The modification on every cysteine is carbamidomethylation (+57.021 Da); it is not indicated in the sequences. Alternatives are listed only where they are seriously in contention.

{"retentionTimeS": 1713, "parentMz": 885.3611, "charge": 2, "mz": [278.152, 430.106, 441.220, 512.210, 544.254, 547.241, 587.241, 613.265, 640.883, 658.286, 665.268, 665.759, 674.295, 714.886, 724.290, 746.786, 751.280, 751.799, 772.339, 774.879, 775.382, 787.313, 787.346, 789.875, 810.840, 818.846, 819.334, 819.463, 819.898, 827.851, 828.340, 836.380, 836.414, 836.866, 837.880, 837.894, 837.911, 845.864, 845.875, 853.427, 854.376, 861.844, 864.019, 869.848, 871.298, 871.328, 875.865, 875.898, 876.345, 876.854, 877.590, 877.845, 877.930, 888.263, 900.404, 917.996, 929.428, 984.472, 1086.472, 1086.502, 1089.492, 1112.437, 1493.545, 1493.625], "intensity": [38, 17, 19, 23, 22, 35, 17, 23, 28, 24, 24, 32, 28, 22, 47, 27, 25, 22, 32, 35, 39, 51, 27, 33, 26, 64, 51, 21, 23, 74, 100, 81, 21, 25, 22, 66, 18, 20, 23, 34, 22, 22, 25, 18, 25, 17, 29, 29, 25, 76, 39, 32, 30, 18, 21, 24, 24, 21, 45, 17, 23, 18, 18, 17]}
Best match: DQREEELGEY[Phospho]YMK (favoured, 80%); DQREEELGEYY[Phospho]MK (outside chance, 20%)
Organism: Homo sapiens; Neutral mass: 1768.708 Da
Matched peaks under the best match: y2 278.15; y3 441.22; b4-17 512.21; b5 658.29; b11^2+ 746.79; b6 787.31; y12-18^2+ 818.85; y12-17^2+ 819.33; y12^2+ 827.85; prec-98^2+ 836.38; prec-18^2+ 876.35; prec-17^2+ 876.85; b7 900.40; b9 1086.47; y8 1112.44

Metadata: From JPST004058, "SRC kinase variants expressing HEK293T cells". Biological source: Homo sapiens. Experimental condition: strain: HEK293T; material: cell lysate; extract: TiO2 phosphopeptide enrichment. enzyme=trypsin.